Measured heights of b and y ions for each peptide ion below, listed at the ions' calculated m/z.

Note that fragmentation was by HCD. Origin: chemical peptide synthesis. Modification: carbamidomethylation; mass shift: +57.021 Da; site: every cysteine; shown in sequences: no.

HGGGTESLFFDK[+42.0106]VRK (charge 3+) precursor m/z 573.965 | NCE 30
#1 147.113 | 7.0 y1
#2 195.088 | 11.0 b2
#3 270.114 | 1.0 b6++
#4 286.698 | 17.0 y4++
#5 303.214 | 9.0 y2
#6 313.630 | 10.0 b7++
#7 344.211 | 7.0 y5++
#8 370.172 | 3.0 b8++
#9 402.282 | 10.0 y3
#10 410.178 | 5.0 b5
#11 417.745 | 33.0 y6++
#12 443.706 | 3.0 b9++
#13 491.279 | 41.0 y7++
#14 539.221 | 18.0 b6
#15 547.821 | 6.0 y8++
#16 572.388 | 21.0 y4
#17 591.338 | 10.0 y9++
#18 626.253 | 61.0 b7
#19 655.859 | 2.0 y10++
#20 687.415 | 55.0 y5
#21 706.383 | 9.0 y11++
#22 734.893 | 4.0 y12++
#23 739.337 | 63.0 b8
#24 763.404 | 17.0 y13++
#25 787.392 | 6.0 b14++
#26 791.915 | 52.0 y14++
#27 834.483 | 100.0 y6
#28 886.405 | 28.0 b9
#29 981.552 | 67.0 y7
#30 1094.636 | 6.0 y8
#31 1148.501 | 5.0 b11
#32 1181.668 | 4.0 y9

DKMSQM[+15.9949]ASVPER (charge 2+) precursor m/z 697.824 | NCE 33
#1 175.119 | 30.0 y1
#2 244.129 | 42.0 b2
#3 304.162 | 2.0 y2
#4 375.170 | 36.0 b3
#5 401.214 | 100.0 y3
#6 462.202 | 11.0 b4
#7 467.227 | 2.0 y8++
#8 500.283 | 17.0 y4
#9 576.263 | 2.0 y10++
#10 587.315 | 28.0 y5
#11 590.260 | 6.0 b5
#12 640.310 | 18.0 y11++
#13 658.352 | 38.0 y6
#14 737.296 | 3.0 b6
#15 805.387 | 24.0 y7
#16 808.333 | 4.0 b7
#17 895.365 | 4.0 b8
#18 933.446 | 13.0 y8
#19 994.433 | 14.0 b9
#20 1020.478 | 57.0 y9
#21 1151.518 | 35.0 y10
#22 1220.529 | 2.0 b11

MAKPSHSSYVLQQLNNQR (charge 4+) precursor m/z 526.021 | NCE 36
#1 175.119 | 13.0 y1
#2 203.085 | 10.0 b2
#3 303.178 | 7.0 y2
#4 322.677 | 2.0 y5++
#5 326.665 | 2.0 b6++
#6 331.180 | 2.0 b3
#7 370.181 | 4.0 b7++
#8 413.697 | 11.0 b8++
#9 417.220 | 18.0 y3
#10 495.229 | 37.0 b9++
#11 531.263 | 100.0 y4
#12 544.763 | 56.0 b10++
#13 601.305 | 16.0 b11++
#14 644.347 | 48.0 y5
#15 652.324 | 4.0 b6
#16 665.335 | 6.0 b12++
#17 739.356 | 4.0 b7
#18 772.406 | 28.0 y6
#19 826.388 | 3.0 b8
#20 900.465 | 5.0 y7
#21 989.451 | 13.0 b9
#22 1088.519 | 16.0 b10
#23 1201.603 | 6.0 b11

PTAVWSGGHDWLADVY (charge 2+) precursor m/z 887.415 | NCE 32
#1 182.081 | 28.0 y1
#2 199.108 | 43.0 b2
#3 270.145 | 92.0 b3
#4 281.150 | 25.0 y2
#5 369.213 | 81.0 b4
#6 396.177 | 3.0 y3
#7 447.217 | 2.0 b9++
#8 467.214 | 2.0 y4
#9 504.730 | 41.0 b10++
#10 555.293 | 20.0 b5
#11 597.770 | 42.0 b11++
#12 642.325 | 9.0 b6
#13 654.312 | 25.0 b12++
#14 689.831 | 7.0 b13++
#15 699.346 | 2.0 b7
#16 747.344 | 100.0 b14++
#17 756.367 | 3.0 b8
#18 766.377 | 2.0 y6
#19 788.365 | 3.0 y14++
#20 796.878 | 4.0 b15++
#21 893.426 | 8.0 b9
#22 1008.453 | 21.0 b10
#23 1018.463 | 2.0 y8
#24 1132.506 | 5.0 y10
#25 1194.533 | 16.0 b11
#26 1219.538 | 6.0 y11
#27 1307.617 | 11.0 b12
#28 1378.654 | 8.0 b13
#29 1405.617 | 9.0 y12
#30 1493.681 | 15.0 b14
#31 1504.686 | 2.0 y13
#32 1575.723 | 2.0 y14

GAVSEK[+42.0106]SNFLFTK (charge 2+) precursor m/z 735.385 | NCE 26
#1 129.066 | 5.0 b2
#2 147.113 | 12.0 y1
#3 228.134 | 30.0 b3
#4 248.160 | 37.0 y2
#5 315.166 | 16.0 b4
#6 395.229 | 53.0 y3
#7 444.209 | 8.0 b5
#8 508.313 | 22.0 y4
#9 513.785 | 20.0 y8++
#10 578.306 | 11.0 y9++
#11 614.314 | 10.0 b6
#12 621.822 | 58.0 y10++
#13 655.381 | 13.0 y5
#14 671.356 | 29.0 y11++
#15 701.346 | 3.0 b7
#16 706.875 | 1.0 y12++
#17 769.424 | 24.0 y6
#18 815.389 | 1.0 b8
#19 856.456 | 88.0 y7
#20 962.458 | 6.0 b9
#21 1026.562 | 70.0 y8
#22 1075.542 | 6.0 b10
#23 1155.604 | 38.0 y9
#24 1222.610 | 4.0 b11
#25 1242.636 | 100.0 y10
#26 1323.658 | 2.0 b12
#27 1341.705 | 3.0 y11

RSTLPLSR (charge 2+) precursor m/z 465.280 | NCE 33
#1 175.119 | 100.0 y1
#2 244.140 | 7.0 b2
#3 262.151 | 24.0 y2
#4 278.166 | 9.0 b5++
#5 345.188 | 5.0 b3
#6 378.224 | 2.0 b7++
#7 458.272 | 55.0 b4
#8 472.288 | 29.0 y4
#9 585.372 | 9.0 y5
#10 668.409 | 30.0 b6
#11 686.420 | 22.0 y6
#12 755.441 | 24.0 b7
#13 773.452 | 51.0 y7

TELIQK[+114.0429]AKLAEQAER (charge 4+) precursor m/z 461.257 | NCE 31
#1 175.119 | 36.0 y1
#2 188.103 | 4.0 y3++
#3 231.098 | 98.0 b2
#4 252.132 | 4.0 y4++
#5 304.162 | 34.0 y2
#6 344.182 | 50.0 b3
#7 375.199 | 100.0 y3
#8 414.235 | 3.0 b6++
#9 462.588 | 3.0 y11+++
#10 472.762 | 7.0 y8++
#11 500.283 | 10.0 y12+++
#12 503.257 | 50.0 y4
#13 508.280 | 14.0 y9++
#14 537.977 | 2.0 y13+++
#15 570.343 | 6.0 b9++
#16 585.324 | 3.0 b5
#17 605.861 | 6.0 b10++
#18 629.349 | 32.0 y10++
#19 632.300 | 17.0 y5
#20 670.383 | 4.0 b11++
#21 693.378 | 37.0 y11++
#22 703.337 | 20.0 y6
#23 749.920 | 23.0 y12++
#24 816.421 | 15.0 y7
#25 898.499 | 4.0 b7
#26 944.516 | 5.0 y8
#27 1015.553 | 5.0 y9

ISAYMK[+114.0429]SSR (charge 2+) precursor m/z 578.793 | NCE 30
#1 175.119 | 13.0 y1
#2 201.123 | 34.0 b2
#3 262.151 | 8.0 y2
#4 272.160 | 7.0 b3
#5 349.183 | 22.0 y3
#6 361.684 | 14.0 y5++
#7 435.224 | 7.0 b4
#8 443.216 | 33.0 y6++
#9 478.735 | 21.0 y7++
#10 522.251 | 43.0 y8++
#11 591.321 | 44.0 y4
#12 722.361 | 91.0 y5
#13 885.425 | 84.0 y6
#14 956.462 | 84.0 y7
#15 1043.494 | 100.0 y8

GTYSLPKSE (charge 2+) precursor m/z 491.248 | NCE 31
#1 148.060 | 28.1 y1
#2 159.076 | 11.5 b2
#3 235.092 | 4.2 y2
#4 287.166 | 2.1 y5++
#5 322.140 | 2.1 b3
#6 363.187 | 6.2 y3
#7 409.172 | 4.2 b4
#8 412.213 | 5.2 y7++
#9 460.240 | 100.0 y4
#10 573.324 | 19.8 y5
#11 660.356 | 30.2 y6
#12 823.420 | 12.5 y7

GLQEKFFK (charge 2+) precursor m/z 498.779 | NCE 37
#1 147.113 | 100.0 y1
#2 171.113 | 74.4 b2
#3 285.176 | 3.7 y4++
#4 294.181 | 89.0 y2
#5 299.171 | 26.8 b3
#6 413.727 | 7.3 y6++
#7 428.214 | 12.2 b4
#8 441.250 | 96.3 y3
#9 470.269 | 12.2 y7++
#10 556.309 | 3.7 b5
#11 569.345 | 58.5 y4
#12 698.387 | 65.9 y5
#13 703.377 | 24.4 b6
#14 826.446 | 62.2 y6
#15 850.446 | 6.1 b7

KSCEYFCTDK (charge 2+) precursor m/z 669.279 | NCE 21
#1 147.113 | 23.0 y1
#2 216.134 | 10.0 b2
#3 262.140 | 11.0 y2
#4 363.187 | 9.0 y3
#5 376.165 | 3.0 b3
#6 505.208 | 9.0 b4
#7 523.218 | 12.0 y4
#8 561.715 | 5.0 y8++
#9 605.231 | 6.0 y9++
#10 815.339 | 8.0 b6
#11 833.350 | 16.0 y6
#12 962.392 | 9.0 y7
#13 975.370 | 4.0 b7
#14 1076.418 | 8.0 b8
#15 1122.423 | 26.0 y8
#16 1191.445 | 28.0 b9
#17 1209.455 | 100.0 y9